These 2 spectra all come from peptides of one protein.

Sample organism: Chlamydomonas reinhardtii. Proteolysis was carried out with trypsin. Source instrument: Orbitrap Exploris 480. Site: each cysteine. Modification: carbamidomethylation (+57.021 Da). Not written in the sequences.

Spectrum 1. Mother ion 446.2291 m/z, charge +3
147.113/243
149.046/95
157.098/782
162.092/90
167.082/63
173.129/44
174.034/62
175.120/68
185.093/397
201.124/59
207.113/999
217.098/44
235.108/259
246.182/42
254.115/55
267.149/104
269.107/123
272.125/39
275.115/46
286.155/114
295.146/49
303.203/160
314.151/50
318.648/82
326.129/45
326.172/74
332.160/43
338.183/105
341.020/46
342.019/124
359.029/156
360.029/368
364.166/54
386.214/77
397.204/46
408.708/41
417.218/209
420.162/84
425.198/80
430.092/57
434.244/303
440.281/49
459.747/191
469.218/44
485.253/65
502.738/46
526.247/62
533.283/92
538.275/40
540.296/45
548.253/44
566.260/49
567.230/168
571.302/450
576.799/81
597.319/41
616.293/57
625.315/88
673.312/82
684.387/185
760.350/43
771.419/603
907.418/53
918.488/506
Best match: SPSFFSIHMGVK (confidence 99%)
What each peak is:
* 147.113 = y1
* 246.182 = y2
* 303.203 = y3
* 434.244 = y4
* 571.302 = y5
* 286.155 = y5²⁺
* 684.387 = y6
* 771.419 = y7
* 386.214 = y7²⁺
* 918.488 = y8
* 459.747 = y8²⁺
* 533.283 = y9²⁺
* 576.799 = y10²⁺
* 185.093 = b2
* 272.125 = b3
* 566.260 = b5
* 417.218 = y4-NH3
* 167.082 = b2-H2O
* 254.115 = b3-H2O
* 548.253 = b5-H2O
* 157.098 = a2
* 173.129 = internal SI-CO
* 201.124 = internal SI
* 207.113 = internal SF-CO
* 217.098 = internal SF-H2O
* 235.108 = internal SF
* 267.149 = internal FF-CO
* 269.107 = internal HM
* 295.146 = internal FF
* 314.151 = internal PSF-H2O
* 326.129 = internal HMG
* 332.160 = internal PSF
* 338.183 = internal SIH
* 425.198 = internal HMGV
* 485.253 = internal FSIH

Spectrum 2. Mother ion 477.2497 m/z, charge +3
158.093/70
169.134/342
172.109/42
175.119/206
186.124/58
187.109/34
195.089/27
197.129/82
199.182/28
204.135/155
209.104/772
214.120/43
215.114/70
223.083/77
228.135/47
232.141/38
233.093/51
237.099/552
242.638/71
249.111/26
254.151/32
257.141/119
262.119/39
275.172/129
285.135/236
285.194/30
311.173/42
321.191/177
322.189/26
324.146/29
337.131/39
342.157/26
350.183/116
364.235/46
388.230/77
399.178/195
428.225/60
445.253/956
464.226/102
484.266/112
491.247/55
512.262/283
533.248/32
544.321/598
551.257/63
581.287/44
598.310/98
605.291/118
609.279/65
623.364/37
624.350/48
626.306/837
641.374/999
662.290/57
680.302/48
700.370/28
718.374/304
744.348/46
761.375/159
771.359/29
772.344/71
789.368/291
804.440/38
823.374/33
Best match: HFGGINYPVGGVGR (confidence 99%)
What each peak is:
* 175.119 = y1
* 232.141 = y2
* 388.230 = y4
* 445.253 = y5
* 544.321 = y6
* 641.374 = y7
* 321.191 = y7²⁺
* 804.440 = y8
* 285.135 = b2
* 342.157 = b3
* 399.178 = b4
* 512.262 = b5
* 626.306 = b6
* 789.368 = b7
* 158.093 = y1-NH3
* 215.114 = y2-NH3
* 428.225 = y5-NH3
* 624.350 = y7-NH3
* 324.146 = b3-H2O
* 609.279 = b6-NH3
* 771.359 = b7-H2O
* 772.344 = b7-NH3
* 257.141 = a2
* 484.266 = a5
* 598.310 = a6
* 761.375 = a7
* 169.134 = internal PV-CO
* 197.129 = internal PV
* 214.120 = internal VGG
* 228.135 = internal IN
* 254.151 = internal PVG
* 262.119 = internal FGG
* 311.173 = internal PVGG

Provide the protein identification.
prolycopene isomerase (CHLRE_16g651923v5, A0A2K3CSZ6).

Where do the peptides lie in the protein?
HFGGINYPVGGVGR (310-323), SPSFFSIHMGVK (409-420).

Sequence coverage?
Coverage: 26 of 614 residues, 4%.